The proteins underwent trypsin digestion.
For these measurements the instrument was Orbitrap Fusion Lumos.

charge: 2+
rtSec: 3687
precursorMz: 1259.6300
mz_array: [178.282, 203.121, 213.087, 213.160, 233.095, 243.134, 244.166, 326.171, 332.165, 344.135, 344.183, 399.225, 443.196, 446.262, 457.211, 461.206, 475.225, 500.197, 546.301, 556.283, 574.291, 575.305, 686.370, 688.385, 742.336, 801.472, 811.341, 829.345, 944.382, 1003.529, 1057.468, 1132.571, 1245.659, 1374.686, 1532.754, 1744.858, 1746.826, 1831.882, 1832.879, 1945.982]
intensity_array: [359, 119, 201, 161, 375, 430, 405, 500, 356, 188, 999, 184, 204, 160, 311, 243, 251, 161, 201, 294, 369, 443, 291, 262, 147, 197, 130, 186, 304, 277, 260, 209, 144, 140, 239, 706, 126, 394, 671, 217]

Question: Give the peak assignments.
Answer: 244.166 [y2 +PK] | 1003.529 [y9] | 1132.571 [y10 +E] | 1245.659 [y11 +L] | 1374.686 [y12 +E] | 1532.754 [y14 +GT] | 1744.858 [y16 +PD] | 1831.882 [y17 +S] | 243.134 [b2 +LE] | 344.183 [b3 +T] | 475.225 [b4 +M] | 574.291 [b5 +V] | 326.171 [b3-H2O] | 457.211 [b4-H2O] | 556.283 [b5-H2O] | 213.087 [int. PD] | 213.160 [int. VI] | 233.095 [int. TM] | 332.165 [int. TMV] | 461.206 [int. ETMV] | 500.197 [int. PDGTE] | 1832.879 [y17 isotope]

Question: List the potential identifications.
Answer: LETMVISPDGTELESEIIETSPK
Conf.: 99%